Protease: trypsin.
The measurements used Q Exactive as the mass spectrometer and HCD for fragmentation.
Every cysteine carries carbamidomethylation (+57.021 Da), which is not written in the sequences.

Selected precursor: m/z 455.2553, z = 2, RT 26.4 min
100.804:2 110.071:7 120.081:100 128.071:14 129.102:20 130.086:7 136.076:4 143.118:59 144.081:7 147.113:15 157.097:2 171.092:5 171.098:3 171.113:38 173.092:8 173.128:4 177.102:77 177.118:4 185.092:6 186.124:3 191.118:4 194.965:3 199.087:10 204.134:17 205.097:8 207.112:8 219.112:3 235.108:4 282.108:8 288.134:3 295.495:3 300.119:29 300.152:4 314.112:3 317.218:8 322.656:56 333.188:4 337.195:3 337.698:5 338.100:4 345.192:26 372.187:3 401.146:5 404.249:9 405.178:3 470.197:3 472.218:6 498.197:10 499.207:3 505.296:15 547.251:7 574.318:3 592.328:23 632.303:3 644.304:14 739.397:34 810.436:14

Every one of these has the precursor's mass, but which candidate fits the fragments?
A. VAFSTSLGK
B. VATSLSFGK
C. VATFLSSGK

Best fit: A

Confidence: confident, 99%
Fragment annotation: 120.081 = imm(F), 129.102 = y1-H2O, 130.086 = y1-NH3, 143.118 = a2, 147.113 = y1, 171.113 = b2, 186.124 = y2-H2O, 191.118 = int(AF-CO), 204.134 = y2, 207.112 = int(FS-CO), 219.112 = int(AF), 235.108 = int(FS), 317.218 = y3, 404.249 = y4, 505.296 = y5, 574.318 = y6-H2O, 592.328 = y6, 739.397 = y7, 810.436 = y8